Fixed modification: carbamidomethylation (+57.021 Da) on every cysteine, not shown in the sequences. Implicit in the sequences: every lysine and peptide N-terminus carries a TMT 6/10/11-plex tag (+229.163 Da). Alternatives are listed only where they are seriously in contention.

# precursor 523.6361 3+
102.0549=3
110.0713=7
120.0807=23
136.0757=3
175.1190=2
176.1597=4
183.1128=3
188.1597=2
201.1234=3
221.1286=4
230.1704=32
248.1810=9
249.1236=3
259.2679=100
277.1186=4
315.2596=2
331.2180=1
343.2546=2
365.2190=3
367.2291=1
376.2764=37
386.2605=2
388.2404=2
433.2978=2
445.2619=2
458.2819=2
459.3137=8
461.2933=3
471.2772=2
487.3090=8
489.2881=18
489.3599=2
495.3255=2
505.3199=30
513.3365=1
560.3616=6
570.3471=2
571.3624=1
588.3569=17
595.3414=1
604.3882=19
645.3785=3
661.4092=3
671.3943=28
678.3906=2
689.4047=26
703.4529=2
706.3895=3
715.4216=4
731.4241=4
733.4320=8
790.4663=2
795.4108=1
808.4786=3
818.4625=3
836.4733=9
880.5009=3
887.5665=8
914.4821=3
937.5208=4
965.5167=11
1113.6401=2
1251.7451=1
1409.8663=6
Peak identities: y1 +K at 376.2764 | y2 +E at 505.3199 | y3 +V at 604.3882 | y4 +E at 733.4320 | y5 +F at 880.5009 | b1 +T at 331.2180 | b2 +G at 388.2404 | b3 +T at 489.2881 | b4 +V at 588.3569 | b5 +T at 689.4047 | b6 +F at 836.4733 | b7 +E at 965.5167 | y2-H2O at 487.3090 | y4-H2O at 715.4216 | b3-H2O at 471.2772 | b4-H2O at 570.3471 | b5-H2O at 671.3943 | b6-H2O at 818.4625 | a3 at 461.2933 | a4 at 560.3616 | a5 at 661.4092 | a6 at 808.4786 | a7 at 937.5208 | TV-H2O internal at 183.1128 | TV internal at 201.1234 | TF-CO internal at 221.1286 | TF internal at 249.1236 | FE internal at 277.1186 | imm E at 102.0549 | imm F at 120.0807 | cleaved tag at 230.1704
Proposed sequence: TGTVTFEVEK
Match confidence: very strong
Lower-ranked matches: none
Elemental formula: C65[13C]8H119N13[15N]2O22 | Calculated mass: 1567.8863 Da | Intensity explained: 62% | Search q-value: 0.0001 | Taxon: Bacillus subtilis | Precursor neutral mass: 1567.886 Da | Residues whose order the peaks leave open: none

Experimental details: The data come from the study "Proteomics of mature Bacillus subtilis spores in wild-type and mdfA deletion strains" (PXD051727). Biological source: Bacillus subtilis PY79. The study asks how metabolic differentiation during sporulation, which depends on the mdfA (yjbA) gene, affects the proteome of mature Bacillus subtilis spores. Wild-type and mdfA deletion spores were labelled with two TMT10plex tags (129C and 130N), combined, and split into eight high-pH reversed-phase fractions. The sample: strain: PY79; material: mature spores; extract: high pH reversed-phase peptide fraction; fraction: 5. Proteolysis was carried out with trypsin. Mass spectrometer used: Orbitrap Fusion.